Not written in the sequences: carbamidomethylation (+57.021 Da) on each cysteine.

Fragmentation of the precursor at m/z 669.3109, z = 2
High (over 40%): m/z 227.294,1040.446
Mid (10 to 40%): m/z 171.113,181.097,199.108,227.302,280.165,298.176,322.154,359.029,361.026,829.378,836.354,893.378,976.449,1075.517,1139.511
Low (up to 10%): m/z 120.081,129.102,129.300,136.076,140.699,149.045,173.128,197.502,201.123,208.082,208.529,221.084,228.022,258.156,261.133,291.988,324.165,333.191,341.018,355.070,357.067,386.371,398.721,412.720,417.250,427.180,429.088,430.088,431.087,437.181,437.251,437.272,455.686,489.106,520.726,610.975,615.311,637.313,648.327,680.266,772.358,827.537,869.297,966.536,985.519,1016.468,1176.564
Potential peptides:
1) PTVFGGVQDDM(ox)R, 0.99
Elemental formula: C56H88N16O20S; Calculated monoisotopic mass: 1336.6082 Da; Mass error: -0.7 ppm; Explained intensity: 56%; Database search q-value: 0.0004; Species: Homo sapiens; Stretches of unproven order: P1-T2, G6-V7, Q8-D9, M11-R12
Peak annotations:
120.081 → imm F
171.113 → a2
173.128 → int TV-28
181.097 → b2-18
199.108 → b2
201.123 → int TV
258.156 → y2-64
280.165 → b3-18
298.176 → b3
322.154 → y2
437.181 → y3
520.726 → y9(2+)
637.313 → precursor-64(2+)
680.266 → y5
772.358 → y7-64
829.378 → y8-64
836.354 → y7
893.378 → y8
976.449 → y9-64
1016.468 → b10
1040.446 → y9
1075.517 → y10-64
1139.511 → y10
1176.564 → y11-64

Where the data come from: Origin (species): Homo sapiens. The protease used was trypsin. MS2 spectra: HCD, acquired on Orbitrap Exploris 480.